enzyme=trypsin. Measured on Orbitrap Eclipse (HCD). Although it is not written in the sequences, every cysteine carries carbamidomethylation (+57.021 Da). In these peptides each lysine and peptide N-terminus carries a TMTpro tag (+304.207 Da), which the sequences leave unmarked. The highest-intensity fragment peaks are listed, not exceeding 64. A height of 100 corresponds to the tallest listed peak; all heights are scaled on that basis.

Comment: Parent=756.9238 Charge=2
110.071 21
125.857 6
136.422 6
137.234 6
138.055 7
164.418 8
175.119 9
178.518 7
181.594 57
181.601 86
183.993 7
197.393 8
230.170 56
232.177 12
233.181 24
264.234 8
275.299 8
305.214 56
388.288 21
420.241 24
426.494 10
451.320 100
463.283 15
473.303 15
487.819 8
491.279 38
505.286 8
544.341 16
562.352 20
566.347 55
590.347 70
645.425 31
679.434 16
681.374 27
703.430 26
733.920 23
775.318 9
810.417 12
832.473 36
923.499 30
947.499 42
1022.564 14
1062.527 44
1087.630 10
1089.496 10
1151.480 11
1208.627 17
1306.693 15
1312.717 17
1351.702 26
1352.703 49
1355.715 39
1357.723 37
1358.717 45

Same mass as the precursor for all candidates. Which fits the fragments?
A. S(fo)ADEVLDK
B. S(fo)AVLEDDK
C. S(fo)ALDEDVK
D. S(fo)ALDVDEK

It's B: S(fo)AVLEDDK.

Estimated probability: 0.90
Annotated peaks: {"cleaved tag": 305.21, "b1": 420.24, "y1": 451.32, "a2": 463.28, "b2": 491.28, "a3": 562.35, "y2": 566.35, "b3": 590.35, "y3": 681.37, "b4": 703.43, "y4": 810.42, "b5": 832.47, "y5": 923.50, "b6": 947.50, "y6": 1022.56, "b7": 1062.53}